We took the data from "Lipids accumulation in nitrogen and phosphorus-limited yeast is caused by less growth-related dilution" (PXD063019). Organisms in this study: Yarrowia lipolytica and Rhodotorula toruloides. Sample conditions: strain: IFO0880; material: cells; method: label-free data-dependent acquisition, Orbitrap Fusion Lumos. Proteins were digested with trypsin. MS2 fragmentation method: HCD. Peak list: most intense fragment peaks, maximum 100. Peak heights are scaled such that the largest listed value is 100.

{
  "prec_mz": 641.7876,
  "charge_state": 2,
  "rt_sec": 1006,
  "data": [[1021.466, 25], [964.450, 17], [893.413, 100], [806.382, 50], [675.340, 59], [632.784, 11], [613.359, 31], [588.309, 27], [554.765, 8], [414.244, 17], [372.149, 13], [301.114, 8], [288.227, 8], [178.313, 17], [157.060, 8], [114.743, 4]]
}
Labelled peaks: 414.24 -> y4, 588.31 -> y6 +SS, 675.34 -> y7 +S, 806.38 -> y8 +M, 893.41 -> y9 +S, 964.45 -> y10 +A, 1021.47 -> y11 +G, 157.06 -> b2-H2O, 301.11 -> b4-H2O, 372.15 -> b5-H2O, 632.78 -> prec-H2O++
Matches:
#1 SSSGASMSSSPAAR | 99%
Mods: none; Molecular formula: C48H83N17O22S; Mass error: -1.0 ppm; Matched intensity: 83%; Backbone bonds with an ion: 7 of 13; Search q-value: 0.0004; Observed mass: 1281.561 Da; Residues whose order the peaks leave open: P11-R14